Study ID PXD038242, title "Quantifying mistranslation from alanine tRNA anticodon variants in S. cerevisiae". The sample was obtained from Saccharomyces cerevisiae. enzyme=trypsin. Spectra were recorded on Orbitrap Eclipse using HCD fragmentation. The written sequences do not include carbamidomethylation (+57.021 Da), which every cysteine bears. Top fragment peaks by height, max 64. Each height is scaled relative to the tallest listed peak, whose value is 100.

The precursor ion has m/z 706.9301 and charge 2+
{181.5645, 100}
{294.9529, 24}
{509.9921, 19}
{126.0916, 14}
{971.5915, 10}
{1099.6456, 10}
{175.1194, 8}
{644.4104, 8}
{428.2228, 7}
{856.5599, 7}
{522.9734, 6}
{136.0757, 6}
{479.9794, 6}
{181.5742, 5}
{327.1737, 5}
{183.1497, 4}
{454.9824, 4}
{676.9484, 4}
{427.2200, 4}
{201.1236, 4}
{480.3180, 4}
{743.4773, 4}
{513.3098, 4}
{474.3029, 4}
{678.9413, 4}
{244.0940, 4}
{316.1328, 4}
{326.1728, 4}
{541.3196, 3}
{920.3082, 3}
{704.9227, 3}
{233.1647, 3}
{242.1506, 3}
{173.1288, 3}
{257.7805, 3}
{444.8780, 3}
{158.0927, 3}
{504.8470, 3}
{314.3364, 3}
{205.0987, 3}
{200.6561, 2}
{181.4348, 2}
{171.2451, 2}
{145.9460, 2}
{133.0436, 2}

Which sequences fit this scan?
ISIQDLVK[Acetyl]VLSR (prob. 99%)

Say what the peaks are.
126.0916 Imm-K(ac)-NH3, 158.0927 y1-NH3, 173.1288 a2, 175.1194 y1, 201.1236 b2, 474.3029 y4, 541.3196 y9-H2O++, 644.4104 y5, 743.4773 y6, 856.5599 y7, 971.5915 y8, 1099.6456 y9

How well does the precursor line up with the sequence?
Theoretical m/z = 706.9272, thus error = +4.1 ppm.

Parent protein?
Serine/threonine-protein kinase ELM1 (ELM1, P32801), residues 397 to 408.